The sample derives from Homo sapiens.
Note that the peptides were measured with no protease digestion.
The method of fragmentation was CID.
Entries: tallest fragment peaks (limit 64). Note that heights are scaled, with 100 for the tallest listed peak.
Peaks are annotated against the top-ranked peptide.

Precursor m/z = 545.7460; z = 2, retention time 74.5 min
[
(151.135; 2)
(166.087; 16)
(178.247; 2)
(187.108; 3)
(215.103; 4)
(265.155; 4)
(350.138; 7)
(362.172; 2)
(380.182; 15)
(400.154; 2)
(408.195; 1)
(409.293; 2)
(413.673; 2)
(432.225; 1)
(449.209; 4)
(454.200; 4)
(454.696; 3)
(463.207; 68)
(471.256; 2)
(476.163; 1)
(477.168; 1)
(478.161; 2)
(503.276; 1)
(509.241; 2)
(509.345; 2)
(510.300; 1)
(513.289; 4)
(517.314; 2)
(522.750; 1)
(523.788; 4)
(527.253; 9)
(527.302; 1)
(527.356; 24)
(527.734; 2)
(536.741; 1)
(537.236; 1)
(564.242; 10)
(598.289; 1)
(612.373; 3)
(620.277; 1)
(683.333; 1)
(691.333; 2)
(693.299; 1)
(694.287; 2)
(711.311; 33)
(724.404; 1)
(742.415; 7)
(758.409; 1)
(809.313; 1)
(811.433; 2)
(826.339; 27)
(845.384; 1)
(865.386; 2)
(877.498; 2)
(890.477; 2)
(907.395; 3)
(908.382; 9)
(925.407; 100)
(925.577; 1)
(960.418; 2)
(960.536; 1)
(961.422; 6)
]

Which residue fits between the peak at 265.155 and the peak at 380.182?
With a residue mass of 115.027, aspartate (D) matches the gap of 115.027.

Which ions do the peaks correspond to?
{"166.087": "y1", "187.108": "internal DV-CO", "215.103": "internal DV", "265.155": "y2", "362.172": "y3-H2O", "380.182": "y3", "509.241": "y4-H2O", "527.253": "y4", "536.741": "precursor-H2O 2+", "537.236": "precursor-NH3 2+", "564.242": "b5", "598.289": "y5", "693.299": "b6-H2O", "694.287": "b6-NH3", "711.311": "b6", "809.313": "b7-NH3", "826.339": "b7", "907.395": "b8-H2O", "908.382": "b8-NH3", "925.407": "b8"}

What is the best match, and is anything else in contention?
QYSNAFDVF (confidence 99%)

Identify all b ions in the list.
b5, b6, b7 and b8.

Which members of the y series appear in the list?
y1, y2, y3, y4 and y5.